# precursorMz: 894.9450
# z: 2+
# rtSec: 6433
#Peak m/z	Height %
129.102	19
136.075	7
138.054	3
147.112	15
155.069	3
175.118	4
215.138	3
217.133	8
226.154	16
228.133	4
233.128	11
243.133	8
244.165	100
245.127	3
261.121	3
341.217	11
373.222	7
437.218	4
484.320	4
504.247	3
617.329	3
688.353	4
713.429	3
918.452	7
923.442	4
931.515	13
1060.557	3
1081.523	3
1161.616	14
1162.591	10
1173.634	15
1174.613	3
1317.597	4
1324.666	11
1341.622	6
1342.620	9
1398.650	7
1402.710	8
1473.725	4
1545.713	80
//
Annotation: 147.112: y1 +K, 244.165: y2 +P, 1060.557: y10, 1161.616: y11 +T, 1324.666: y12 +Y, 1317.597: b12, 1545.713: b14 +LD, 129.102: y1-H2O, 226.154: y2-H2O, 233.128: internal PY-CO, 261.121: internal PY, 341.217: internal VIAG, 136.075: immonium Y
First choice: FGPYYTEPVIAGLDPK and a sodium ion in place of a proton (+21.982 Da), position not fixed by the fragments (confidence 40%)
Precursor neutral mass: 1787.875 Da

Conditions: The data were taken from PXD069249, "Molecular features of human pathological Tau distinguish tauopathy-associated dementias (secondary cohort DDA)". The sample was sourced from Homo sapiens. Sample conditions: material: brain tissue, Brodmann area 39; extract: sarkosyl-insoluble fraction; clinical group: progressive supranuclear palsy. Peptides were generated by digestion with trypsin. MS/MS on Q Exactive HF, fragmentation by HCD.